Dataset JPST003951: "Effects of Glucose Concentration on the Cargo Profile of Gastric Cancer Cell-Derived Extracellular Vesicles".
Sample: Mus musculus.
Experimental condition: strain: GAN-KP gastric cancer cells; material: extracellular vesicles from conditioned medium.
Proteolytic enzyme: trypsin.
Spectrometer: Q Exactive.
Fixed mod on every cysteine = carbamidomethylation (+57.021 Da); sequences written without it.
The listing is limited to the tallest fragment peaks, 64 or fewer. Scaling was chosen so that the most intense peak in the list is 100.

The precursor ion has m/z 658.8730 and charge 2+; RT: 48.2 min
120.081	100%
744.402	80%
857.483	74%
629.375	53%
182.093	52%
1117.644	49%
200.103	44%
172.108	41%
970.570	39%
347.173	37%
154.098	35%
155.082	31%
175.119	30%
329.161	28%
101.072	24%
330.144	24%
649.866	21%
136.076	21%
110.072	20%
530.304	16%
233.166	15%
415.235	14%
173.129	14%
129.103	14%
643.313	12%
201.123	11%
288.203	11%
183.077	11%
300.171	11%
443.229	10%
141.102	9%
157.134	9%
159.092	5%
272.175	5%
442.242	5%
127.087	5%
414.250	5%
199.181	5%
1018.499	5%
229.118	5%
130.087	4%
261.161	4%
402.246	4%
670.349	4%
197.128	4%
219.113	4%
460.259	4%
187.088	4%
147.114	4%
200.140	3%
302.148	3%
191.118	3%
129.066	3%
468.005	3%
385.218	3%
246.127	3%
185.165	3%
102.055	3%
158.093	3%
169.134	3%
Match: QAFLLDVQNIR [near certain, 99%]
Chemical formula: C59H97N17O17; Monoisotopic mass: 1315.7248 Da; Precursor mass error: +5.0 ppm; Intensity explained: 76%; Bond coverage: 9 of 10; Protein match: Prominin-1 (Prom1, O54990); Organism: Mus musculus; Order not fixed by the main ion series: Q1-A2
Labelled peaks: y1+ 175.119; y2+ 288.203; y3+ 402.246; y4+ 530.304; y5+ 629.375; y6+ 744.402; y7+ 857.483; y8+ 970.570; y9+ 1117.644; b2+ 200.103; b3+ 347.173; b4+ 460.259; y1-NH3+ 158.093; y3-NH3+ 385.218; b2-H2O+ 182.093; b2-NH3+ 183.077; b3-H2O+ 329.161; b3-NH3+ 330.144; b4-H2O+ 442.242; b4-NH3+ 443.229; b6-H2O+ 670.349; a1+ 101.072; a2+ 172.108; precursor-H2O++ 649.866; internal-AF-CO 191.118; internal-LD-CO 201.123; internal-AF 219.113; internal-LD 229.118; internal-FL-CO 233.166; internal-FL 261.161; imm(F) 120.081